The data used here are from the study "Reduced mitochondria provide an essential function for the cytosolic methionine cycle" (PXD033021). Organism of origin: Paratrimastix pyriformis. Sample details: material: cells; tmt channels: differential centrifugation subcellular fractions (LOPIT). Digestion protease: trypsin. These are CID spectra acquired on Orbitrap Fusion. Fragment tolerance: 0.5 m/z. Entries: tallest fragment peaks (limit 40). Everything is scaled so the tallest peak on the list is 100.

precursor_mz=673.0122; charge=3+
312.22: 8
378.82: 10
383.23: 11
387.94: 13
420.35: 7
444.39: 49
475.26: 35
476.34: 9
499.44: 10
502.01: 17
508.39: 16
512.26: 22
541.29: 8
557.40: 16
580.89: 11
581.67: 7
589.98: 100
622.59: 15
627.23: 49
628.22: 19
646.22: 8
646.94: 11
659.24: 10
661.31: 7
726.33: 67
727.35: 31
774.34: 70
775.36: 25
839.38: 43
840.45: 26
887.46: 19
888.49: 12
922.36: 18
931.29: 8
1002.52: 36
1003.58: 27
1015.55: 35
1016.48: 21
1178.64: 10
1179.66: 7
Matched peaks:
* 312.22 = y2
* 383.23 = y3
* 387.94 = b6^2
* 420.35 = y7^2
* 444.39 = b7^2
* 475.26 = b3
* 476.34 = b3 13C
* 499.44 = b8-H2O^2
* 502.01 = y8^2
* 508.39 = b8^2
* 512.26 = y4
* 580.89 = b9-H2O^2
* 589.98 = b9^2
* 622.59 = y10^2
* 627.23 = y5
* 628.22 = y5 13C
* 646.22 = b10^2
* 659.24 = b5
* 726.33 = y6
* 727.35 = y6 13C
* 774.34 = b6
* 775.36 = b6 13C
* 839.38 = y7
* 840.45 = y7 13C
* 887.46 = b7
* 888.49 = b7 13C
* 922.36 = b15^2
* 1002.52 = y8
* 1003.58 = y8 13C
* 1015.55 = b8
* 1016.48 = b8 13C
* 1178.64 = b9
* 1179.66 = b9 13C
Likeliest peptide: (+229.16)-SGTPSDLQYLVDEAHR
How sure: confident
Other possibilities: none in contention
Calculated monoisotopic mass: 2016.0115 Da | Precursor error: +1.6 ppm | Share of listed intensity explained: 93% | Bond coverage: 12 of 15 | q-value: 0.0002 | Protein: 1,4-alpha-glucan branching enzyme (PAPYR_4113, A0ABQ8UQU5) | Residues: 282-297 | Species: Paratrimastix pyriformis | Residues the ladder does not order: S1-T3, P4-S5